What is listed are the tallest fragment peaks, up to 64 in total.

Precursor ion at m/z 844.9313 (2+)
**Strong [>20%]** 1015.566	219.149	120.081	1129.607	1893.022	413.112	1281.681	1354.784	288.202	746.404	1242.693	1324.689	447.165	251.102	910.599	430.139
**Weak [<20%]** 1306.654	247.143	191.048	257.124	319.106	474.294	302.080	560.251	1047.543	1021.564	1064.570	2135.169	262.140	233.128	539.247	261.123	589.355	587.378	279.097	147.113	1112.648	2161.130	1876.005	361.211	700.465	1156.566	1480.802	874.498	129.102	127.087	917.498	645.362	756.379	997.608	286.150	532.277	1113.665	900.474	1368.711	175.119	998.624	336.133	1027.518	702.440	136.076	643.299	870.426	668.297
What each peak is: 147.113: y1, 589.355: y5, 702.440: y6, 1015.566: y9, 1129.607: y10, 1242.693: y11, 191.048: b1, 319.106: b2, 447.165: b3, 560.251: b4, 129.102: y1-H2O, 1480.802: y13-H2O, 302.080: b2-NH3, 430.139: b3-NH3
Matches:
1) [Carbamyl]-M[Oxidation]QQLNPSEISEIIK, highly likely
Modified residues: carbamylation on the N-terminus and oxidation on M1 | Molecular formula: C71H121N19O26S | Share of listed intensity explained: 29% | Species: Pseudomonas aeruginosa | Precursor neutral mass: 1687.848 Da

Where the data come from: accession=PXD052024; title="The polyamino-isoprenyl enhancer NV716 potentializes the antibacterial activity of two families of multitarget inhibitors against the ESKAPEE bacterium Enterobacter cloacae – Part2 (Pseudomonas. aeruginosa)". Source species: Pseudomonas aeruginosa BWHPSA046. Digested with trypsin. Mass spectrometer used: Q Exactive Plus. Where isotope peaks gave a fragment's charge, it was converted to its singly charged m/z.